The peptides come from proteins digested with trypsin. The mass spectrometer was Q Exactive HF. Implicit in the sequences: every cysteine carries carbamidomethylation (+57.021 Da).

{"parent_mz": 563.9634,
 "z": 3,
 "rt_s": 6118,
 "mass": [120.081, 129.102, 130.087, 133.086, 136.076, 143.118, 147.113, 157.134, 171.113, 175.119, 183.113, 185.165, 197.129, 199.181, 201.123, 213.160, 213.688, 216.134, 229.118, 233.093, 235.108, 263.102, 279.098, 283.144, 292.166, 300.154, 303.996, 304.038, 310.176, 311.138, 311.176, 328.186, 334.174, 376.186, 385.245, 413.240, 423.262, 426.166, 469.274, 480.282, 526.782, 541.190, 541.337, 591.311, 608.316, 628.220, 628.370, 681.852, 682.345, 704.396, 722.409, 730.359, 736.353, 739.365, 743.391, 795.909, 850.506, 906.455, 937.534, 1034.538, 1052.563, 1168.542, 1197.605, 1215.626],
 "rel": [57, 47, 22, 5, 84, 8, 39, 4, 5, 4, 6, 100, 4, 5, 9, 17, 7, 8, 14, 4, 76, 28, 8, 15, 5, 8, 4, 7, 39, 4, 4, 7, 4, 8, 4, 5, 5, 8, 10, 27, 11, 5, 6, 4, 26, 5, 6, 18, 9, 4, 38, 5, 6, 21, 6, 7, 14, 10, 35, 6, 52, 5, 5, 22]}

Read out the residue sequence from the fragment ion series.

For precursor m/z 563.9634 and charge 3+: neutral mass 1688.868 Da.

The y series is read from the C-terminus and starts from water plus a proton (19.018):
y1 147.113: +128.095 = K
y2 310.176: +163.063 = Y
y3 423.262: +113.086 = L/I
y4 480.282: +57.020 = G
y6 722.409: +242.127 = maybe E + L/I, or K + N; order not shown
y7 850.506: +128.097 = K
y8 937.534: +87.028 = S
y9 1052.563: +115.029 = D
y10 1215.626: +163.063 = Y
Difference between MH+ and the last y ion: 474.25 = an unresolved gap

The b series is read from the N-terminus and starts from a proton (1.007):
b2 213.160: +212.153 = maybe L/I + V; order not shown
b3 328.186: +115.026 = D

Across the two ladders, b 328.186 to the complement of y 1215.626: 147.07 = F

Putting the steps together: <212.153>DFYDSK<242.127>GLYK. This is not a full sequence. Each L may be isoleucine.

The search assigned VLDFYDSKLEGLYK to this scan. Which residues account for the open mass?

212.153 Da is VL, whose residues add up to 212.152.
242.127 Da is LE, whose residues add up to 242.127.
Calculated mass 1688.866 Da; observed 1688.868 Da.

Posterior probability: 0.99
Peak annotations:
120.081,imm. F
129.102,y1-H2O
130.087,y1-NH3
136.076,imm. Y
143.118,internal-GL-CO
147.113,y1
171.113,internal-GL
185.165,a2
201.123,internal-LD-CO
213.160,b2
216.134,internal-SK
229.118,internal-LD
235.108,internal-DF-CO
263.102,internal-DF
279.098,internal-YD
283.144,internal-FY-CO
292.166,y2-H2O
300.154,internal-LEG
310.176,y2
311.138,internal-FY
328.186,b3
334.174,internal-GLY
376.186,internal-LDF
413.240,internal-LEGL
423.262,y3
426.166,internal-DFY
469.274,y8²⁺
480.282,y4
526.782,y9²⁺
541.190,internal-DFYD
591.311,y5-H2O
608.316,y10²⁺
681.852,y11²⁺
682.345,b12-NH3²⁺
704.396,y6-H2O
722.409,y6
730.359,y12-H2O²⁺
739.365,y12²⁺
795.909,y13²⁺
850.506,y7
937.534,y8
1052.563,y9
1197.605,y10-H2O
1215.626,y10